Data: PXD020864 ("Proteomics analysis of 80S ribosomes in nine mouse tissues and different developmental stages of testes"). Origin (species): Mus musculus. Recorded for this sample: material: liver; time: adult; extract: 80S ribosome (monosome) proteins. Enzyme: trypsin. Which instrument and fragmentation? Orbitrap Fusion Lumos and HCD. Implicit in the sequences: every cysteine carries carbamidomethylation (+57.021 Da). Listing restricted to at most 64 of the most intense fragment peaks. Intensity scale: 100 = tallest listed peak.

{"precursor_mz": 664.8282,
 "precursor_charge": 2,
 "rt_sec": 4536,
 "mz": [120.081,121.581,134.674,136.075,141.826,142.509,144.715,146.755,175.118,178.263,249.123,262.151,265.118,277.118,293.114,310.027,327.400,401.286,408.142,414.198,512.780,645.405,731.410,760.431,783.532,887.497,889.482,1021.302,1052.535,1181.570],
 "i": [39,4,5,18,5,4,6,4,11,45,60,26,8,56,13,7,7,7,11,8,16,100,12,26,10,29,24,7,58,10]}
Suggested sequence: FEYEDPFLIR [high, 99%]
Elemental formula: C64H89N13O18 | Precursor error: -2.3 ppm | Matched intensity: 69% | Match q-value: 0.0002 | Precursor neutral mass: 1327.642 Da | Residues whose order the peaks leave open: P6-F7
Explained peaks: 120.081 F immonium, 136.075 Y immonium, 175.118 y1, 249.123 a2, 265.118 int EY-CO, 277.118 b2, 293.114 int EY, 401.286 y3, 408.142 int YED, 645.405 y5, 760.431 y6, 889.482 y7, 1052.535 y8, 1181.570 y9